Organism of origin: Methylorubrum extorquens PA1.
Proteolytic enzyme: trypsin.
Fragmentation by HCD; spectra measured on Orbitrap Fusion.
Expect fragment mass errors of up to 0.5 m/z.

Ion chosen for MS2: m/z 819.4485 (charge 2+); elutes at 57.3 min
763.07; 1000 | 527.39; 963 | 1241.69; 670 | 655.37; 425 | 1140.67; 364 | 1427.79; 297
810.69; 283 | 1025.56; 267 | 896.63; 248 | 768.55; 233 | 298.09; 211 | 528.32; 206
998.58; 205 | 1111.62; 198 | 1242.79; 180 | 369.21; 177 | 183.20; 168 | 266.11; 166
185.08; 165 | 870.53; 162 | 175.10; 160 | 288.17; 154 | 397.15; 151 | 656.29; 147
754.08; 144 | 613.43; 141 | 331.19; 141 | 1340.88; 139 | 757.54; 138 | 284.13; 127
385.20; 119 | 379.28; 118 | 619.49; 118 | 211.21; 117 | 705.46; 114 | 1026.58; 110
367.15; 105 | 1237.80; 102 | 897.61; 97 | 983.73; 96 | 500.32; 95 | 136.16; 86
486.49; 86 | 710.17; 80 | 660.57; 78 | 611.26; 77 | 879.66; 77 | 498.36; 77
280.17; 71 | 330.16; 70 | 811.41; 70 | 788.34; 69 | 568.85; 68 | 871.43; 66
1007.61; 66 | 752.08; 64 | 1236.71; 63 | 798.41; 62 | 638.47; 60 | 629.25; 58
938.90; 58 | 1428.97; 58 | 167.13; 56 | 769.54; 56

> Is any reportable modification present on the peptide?
Nope.

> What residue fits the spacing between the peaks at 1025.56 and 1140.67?
gap=115.11; residue=aspartate (D); residue mass=115.03

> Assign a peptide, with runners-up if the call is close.
IPSVTDEQIQPVGVR, probability 99%

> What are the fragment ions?
763.07 y14++
527.39 y5+
1241.69 y11+
655.37 y6+
1140.67 y10+
1427.79 y13+
810.69 p-H2O++
1025.56 y9+
896.63 y8+
768.55 y7+
298.09 b3+
528.32 y5+ isotope
1111.62 b10+
1242.79 y11+ isotope
369.21 a4+
183.20 a2+
870.53 b8+
175.10 y1+
397.15 b4+
656.29 y6+ isotope
754.08 y14-H2O++
613.43 b6+
331.19 y3+
1340.88 y12+
379.28 b4-H2O+
211.21 b2+
1026.58 y9+ isotope
897.61 y8+ isotope
983.73 b9+
879.66 y8-NH3+
498.36 b5+
280.17 b3-H2O+
871.43 b8+ isotope
1007.61 y9-H2O+
638.47 y6-NH3+
1428.97 y13+ isotope
769.54 y7+ isotope

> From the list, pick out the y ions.
y1, y3, y5, y6, y7, y8, y9, y10, y11, y12, y13 and y14.

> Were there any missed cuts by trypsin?
It has none.

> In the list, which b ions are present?
b2, b3, b4, b5, b6, b8, b9 and b10.

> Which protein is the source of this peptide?
40-residue YVTN family beta-propeller repeat protein (Q8GEK5), residues 226 to 240; number of other genes with the same peptide: 1.